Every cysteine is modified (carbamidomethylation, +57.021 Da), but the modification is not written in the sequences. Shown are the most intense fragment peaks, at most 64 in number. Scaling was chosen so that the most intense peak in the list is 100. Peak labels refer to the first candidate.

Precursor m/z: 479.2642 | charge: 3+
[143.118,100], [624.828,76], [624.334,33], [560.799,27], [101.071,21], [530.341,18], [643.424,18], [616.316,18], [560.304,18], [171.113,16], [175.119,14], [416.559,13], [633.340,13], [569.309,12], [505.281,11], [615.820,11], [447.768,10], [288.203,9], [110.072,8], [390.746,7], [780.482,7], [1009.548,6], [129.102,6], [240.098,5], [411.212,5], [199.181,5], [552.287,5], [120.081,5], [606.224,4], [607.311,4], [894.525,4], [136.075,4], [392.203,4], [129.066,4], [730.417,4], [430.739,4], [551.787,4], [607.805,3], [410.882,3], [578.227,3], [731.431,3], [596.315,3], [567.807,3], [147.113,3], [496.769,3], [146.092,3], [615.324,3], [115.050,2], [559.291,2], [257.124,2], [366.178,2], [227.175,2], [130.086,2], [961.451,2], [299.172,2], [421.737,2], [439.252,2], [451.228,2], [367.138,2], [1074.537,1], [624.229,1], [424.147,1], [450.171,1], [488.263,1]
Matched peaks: 143.118: a2+; 624.828: y9-NH3++; 624.334: y9-H2O++; 560.799: y8-NH3++; 101.071: imm(Q); 530.341: y3+; 643.424: y4+; 560.304: y8-H2O++; 171.113: b2+; 175.119: y1+; 633.340: y9++; 569.309: y8++; 505.281: y7++; 447.768: y6++; 288.203: y2+; 110.072: imm(H); 390.746: y5++; 780.482: y5+; 1009.548: y7+; 894.525: y6+; 496.769: y7-NH3++; 257.124: int. QQ; 299.172: b3+; 439.252: y6-NH3++; 367.138: int. DNH
Matches:
1) GLQQDNHLK(+114.04)IR (99%)
Calculated monoisotopic mass: 1434.7692 Da; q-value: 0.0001; Protein match: Ubiquitin-associated and SH3 domain-containing protein B (Ubash3b, Q8BGG7); Location: 473-483; Neutral mass: 1434.771 Da

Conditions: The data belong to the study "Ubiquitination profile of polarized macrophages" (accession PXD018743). Sample source (organism): Mus musculus. Sample details: material: macrophages; treatment: vehicle (PBS); extract: K-ε-GG ubiquitin remnant peptide enrichment. Peptides were generated by digestion with trypsin. Instrument = Q Exactive; fragmentation = HCD.